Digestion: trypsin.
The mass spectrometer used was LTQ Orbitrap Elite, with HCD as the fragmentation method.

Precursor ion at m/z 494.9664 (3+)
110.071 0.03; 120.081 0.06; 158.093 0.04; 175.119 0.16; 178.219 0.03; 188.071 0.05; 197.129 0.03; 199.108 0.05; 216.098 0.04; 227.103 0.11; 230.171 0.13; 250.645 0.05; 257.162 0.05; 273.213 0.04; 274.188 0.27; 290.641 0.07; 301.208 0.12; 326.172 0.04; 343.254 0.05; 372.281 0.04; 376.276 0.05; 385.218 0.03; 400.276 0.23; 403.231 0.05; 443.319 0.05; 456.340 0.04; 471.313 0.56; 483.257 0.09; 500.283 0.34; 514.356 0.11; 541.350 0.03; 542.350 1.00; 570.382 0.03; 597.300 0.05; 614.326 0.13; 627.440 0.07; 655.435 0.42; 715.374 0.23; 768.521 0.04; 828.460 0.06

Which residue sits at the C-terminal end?
It is arginine (R).

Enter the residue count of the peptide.
Length: 12 residues.

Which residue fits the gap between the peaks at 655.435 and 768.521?
The residue mass of leucine or isoleucine (L/I) is 113.084, which matches the gap of 113.086.

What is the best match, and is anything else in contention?
(+229.16)-AVAALLTNPEVR
Confidence in the match: confident, 99%
Alternative assignments: none

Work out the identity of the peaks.
y1 175.119, y2 274.188, y3 403.231, y4 500.283, y4++ 250.645, y5 614.326, y6 715.374, y7 828.460, b1 301.208, b2 400.276, b3 471.313, b4 542.350, b5 655.435, b6 768.521, y1-NH3 158.093, y2-NH3 257.162, y3-H2O 385.218, y4-NH3 483.257, y5-NH3 597.300, a1 273.213, a2 372.281, a3 443.319, a4 514.356, a5 627.440, int. PE-CO 199.108, int. TN 216.098, int. PE 227.103, int. PEV 326.172, intact tag 230.171

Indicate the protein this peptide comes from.
Cullin-associated NEDD8-dissociated protein 2 (Cand2, Q6ZQ73), residues 1183 to 1194.